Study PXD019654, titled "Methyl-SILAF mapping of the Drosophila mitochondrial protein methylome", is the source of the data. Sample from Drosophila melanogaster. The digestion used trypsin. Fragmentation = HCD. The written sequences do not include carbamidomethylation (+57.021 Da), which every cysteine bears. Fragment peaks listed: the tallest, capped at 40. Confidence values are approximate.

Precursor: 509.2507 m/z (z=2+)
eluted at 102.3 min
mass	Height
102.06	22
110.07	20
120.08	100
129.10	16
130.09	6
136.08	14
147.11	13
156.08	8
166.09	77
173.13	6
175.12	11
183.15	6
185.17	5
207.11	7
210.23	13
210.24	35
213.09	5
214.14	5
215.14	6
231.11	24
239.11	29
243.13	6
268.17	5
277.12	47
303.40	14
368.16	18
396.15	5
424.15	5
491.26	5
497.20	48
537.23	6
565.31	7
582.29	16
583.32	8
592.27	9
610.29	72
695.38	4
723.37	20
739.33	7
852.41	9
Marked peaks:
| m/z | ion |
|---|---|
| 166.09 | y1 +F |
| 239.11 | b2 +TH |
| 368.16 | b3 +E |
| 497.20 | b4 +E |
| 610.29 | b5 +I |
| 723.37 | b6 +I |
| 852.41 | b7 +E |
| 277.12 | y2-H2O |
| 592.27 | b5-H2O |
| 582.29 | a5 |
| 695.38 | a6 |
| 215.14 | int EI-CO |
| 243.13 | int EI |
| 396.15 | int HEE |
| 102.06 | imm. E |
| 110.07 | imm. H |
| 120.08 | imm. F |
Peptide: THEEIIEF
Certainty: 0.99
Precursor error: +5.3 ppm; Cleavages seen: 6 of 7; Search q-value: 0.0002; Peptide ends: one end was not made by the enzyme; Order not fixed by the main ion series: T1-H2